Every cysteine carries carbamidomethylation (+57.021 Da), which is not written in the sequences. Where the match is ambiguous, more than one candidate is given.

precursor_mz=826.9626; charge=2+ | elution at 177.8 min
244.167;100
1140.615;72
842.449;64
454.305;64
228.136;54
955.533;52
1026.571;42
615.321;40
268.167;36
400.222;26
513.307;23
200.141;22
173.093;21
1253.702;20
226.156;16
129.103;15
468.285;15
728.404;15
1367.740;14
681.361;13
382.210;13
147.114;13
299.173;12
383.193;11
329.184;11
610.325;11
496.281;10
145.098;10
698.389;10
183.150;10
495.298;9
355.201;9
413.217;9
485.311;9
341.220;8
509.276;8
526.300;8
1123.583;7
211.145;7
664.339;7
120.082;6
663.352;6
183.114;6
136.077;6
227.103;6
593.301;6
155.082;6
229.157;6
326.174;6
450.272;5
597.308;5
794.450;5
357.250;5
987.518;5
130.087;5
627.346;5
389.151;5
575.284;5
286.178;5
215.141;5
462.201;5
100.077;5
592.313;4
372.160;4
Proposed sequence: ATLNLNAIN[Deamidated]LCPLPK
Estimated probability: 0.99
Modifications: deamidation on N9
Chemical formula: C73H125N19O22S
Monoisotopic mass: 1651.8967 Da
Mass error: +8.4 ppm
Share of listed intensity explained: 82%
Bonds covered: 11 of 14
From protein: Fructose-bisphosphate aldolase B (ALDOB, P05062)
Position in protein: 280-294
Taxon: Homo sapiens
Assigned peaks:
mz,ion
129.103,y1-H2O
130.087,y1-NH3
145.098,a2
147.114,y1
155.082,b2-H2O
173.093,b2
183.150,internal PL-CO
200.141,internal LN-CO
211.145,internal PL
215.141,internal TL
226.156,y2-H2O
228.136,internal LN
244.167,y2
268.167,b3-H2O
286.178,b3
299.173,internal LNA
329.184,internal TLN
341.220,internal LNL
357.250,y3
382.210,b4-H2O
383.193,b4-NH3
389.151,internal N[Deamidated]LC
400.222,b4
413.217,y7-NH3(2+)
454.305,y4
485.311,a5
495.298,b5-H2O
496.281,b5-NH3
513.307,b5
597.308,y5-NH3
610.325,b6-NH3
627.346,b6
681.361,b7-NH3
698.389,b7
794.450,b8-NH3
842.449,y7
955.533,y8
1026.571,y9
1123.583,y10-NH3
1140.615,y10
1253.702,y11
1367.740,y12

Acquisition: The specimen is from Homo sapiens. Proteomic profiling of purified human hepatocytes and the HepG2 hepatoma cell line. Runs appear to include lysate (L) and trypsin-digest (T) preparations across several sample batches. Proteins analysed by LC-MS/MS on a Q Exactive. Recorded for this sample: method: Q Exactive, LC-MS/MS. Fragmentation by HCD.